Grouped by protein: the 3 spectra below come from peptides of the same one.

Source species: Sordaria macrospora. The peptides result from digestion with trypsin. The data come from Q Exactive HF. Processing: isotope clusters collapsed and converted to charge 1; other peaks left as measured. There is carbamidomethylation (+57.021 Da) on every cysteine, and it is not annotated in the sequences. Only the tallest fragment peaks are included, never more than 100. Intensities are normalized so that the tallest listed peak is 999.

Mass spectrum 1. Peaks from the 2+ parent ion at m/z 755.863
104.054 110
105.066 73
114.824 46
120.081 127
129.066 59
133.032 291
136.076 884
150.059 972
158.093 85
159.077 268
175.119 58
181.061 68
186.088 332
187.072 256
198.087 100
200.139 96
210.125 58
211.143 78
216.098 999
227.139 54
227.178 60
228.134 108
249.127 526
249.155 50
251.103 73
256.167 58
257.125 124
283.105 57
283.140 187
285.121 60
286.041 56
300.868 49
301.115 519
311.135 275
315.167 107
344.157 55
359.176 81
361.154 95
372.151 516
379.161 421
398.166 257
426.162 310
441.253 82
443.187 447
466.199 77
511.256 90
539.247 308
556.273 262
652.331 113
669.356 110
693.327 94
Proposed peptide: DANAALLSQYSQVM (confident)
Peaks accounted for: 104.054 Imm-M; 136.076 Imm-Y; 150.059 y1; 158.093 int(AN-28); 159.077 a2; 186.088 int(AN); 187.072 b2; 198.087 int(SQ-18); 200.139 int(QV-28); 216.098 int(SQ); 228.134 int(QV); 249.127 y2; 251.103 int(YS); 256.167 int(AAL); 257.125 int(ANA); 283.105 b3-18; 301.115 b3; 315.167 int(SQV); 344.157 a4; 359.176 y3-18; 361.154 int(SQY-18); 372.151 b4; 379.161 int(SQY); 426.162 b5-17; 443.187 b5; 539.247 b6-17; 556.273 b6; 652.331 b7-17; 669.356 b7

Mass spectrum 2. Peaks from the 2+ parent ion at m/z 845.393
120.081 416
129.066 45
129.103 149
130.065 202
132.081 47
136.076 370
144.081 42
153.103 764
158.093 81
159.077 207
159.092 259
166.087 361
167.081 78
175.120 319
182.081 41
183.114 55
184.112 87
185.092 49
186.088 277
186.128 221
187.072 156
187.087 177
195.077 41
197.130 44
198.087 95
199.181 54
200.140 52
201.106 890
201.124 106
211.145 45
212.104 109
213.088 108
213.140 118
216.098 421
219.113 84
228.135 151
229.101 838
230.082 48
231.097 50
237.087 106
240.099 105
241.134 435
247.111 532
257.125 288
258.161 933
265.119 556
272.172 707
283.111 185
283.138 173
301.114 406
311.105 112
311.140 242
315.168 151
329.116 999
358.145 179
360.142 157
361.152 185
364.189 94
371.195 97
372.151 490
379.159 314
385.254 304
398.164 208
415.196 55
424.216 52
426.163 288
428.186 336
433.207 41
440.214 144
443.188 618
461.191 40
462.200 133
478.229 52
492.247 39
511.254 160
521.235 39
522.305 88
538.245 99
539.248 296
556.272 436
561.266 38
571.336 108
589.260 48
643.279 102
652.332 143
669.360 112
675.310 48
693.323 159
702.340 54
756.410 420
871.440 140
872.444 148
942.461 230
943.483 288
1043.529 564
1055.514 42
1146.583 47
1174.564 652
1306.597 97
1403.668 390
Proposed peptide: DANAALLSQYSQVM[Oxidation]Y (confident)
Peaks accounted for: 136.076 Imm-Y; 159.077 a2; 182.081 y1; 187.072 b2; 257.125 int(ANA); 265.119 y2-64; 301.114 b3; 311.105 y2-18; 315.168 int(SQV); 329.116 y2; 361.152 int(SQY-18); 364.189 y3-64; 372.151 b4; 379.159 int(SQY); 415.196 a5; 426.163 b5-17; 428.186 y3; 443.188 b5; 462.200 int(SQVM[Oxidation]); 478.229 int(YSQV); 492.247 y4-64; 539.248 b6-17; 556.272 b6; 643.279 y5; 652.332 b7-17; 669.360 b7

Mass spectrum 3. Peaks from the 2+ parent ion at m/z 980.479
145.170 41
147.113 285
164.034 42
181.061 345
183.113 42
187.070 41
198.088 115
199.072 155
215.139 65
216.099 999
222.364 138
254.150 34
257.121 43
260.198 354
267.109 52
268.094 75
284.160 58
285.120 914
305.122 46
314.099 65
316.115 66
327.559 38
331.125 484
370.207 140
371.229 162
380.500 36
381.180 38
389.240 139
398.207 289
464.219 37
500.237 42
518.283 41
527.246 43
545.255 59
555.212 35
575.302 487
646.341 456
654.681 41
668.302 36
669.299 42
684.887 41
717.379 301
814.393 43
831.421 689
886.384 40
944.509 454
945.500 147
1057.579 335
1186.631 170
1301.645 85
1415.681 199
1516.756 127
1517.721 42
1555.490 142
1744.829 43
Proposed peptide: SQS[Formyl]LTNDELLNAAGEELK (probable)
Peaks accounted for: 147.113 y1; 187.070 int(GE); 198.088 b2-18; 199.072 b2-17; 215.139 int(LT); 216.099 b2; 260.198 y2; 314.099 b3-17; 316.115 int(GEE); 331.125 b3; 370.207 int(LNAA); 371.229 y3-18; 389.240 y3; 518.283 y4; 527.246 b5-18; 545.255 b5; 575.302 y5; 646.341 y6; 717.379 y7; 814.393 y8-17; 831.421 y8; 944.509 y9; 1057.579 y10; 1186.631 y11; 1301.645 y12; 1415.681 y13; 1516.756 y14; 1744.829 y16

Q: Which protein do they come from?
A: Uncharacterized protein (SMACR_05559, A0A8S8ZTV1).

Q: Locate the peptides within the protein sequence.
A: SQSLTNDELLNAAGEELK (63-80), DANAALLSQYSQVM (105-118), DANAALLSQYSQVMY (105-119).

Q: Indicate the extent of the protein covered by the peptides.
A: Residue count: 33 covered of 298 total (11%).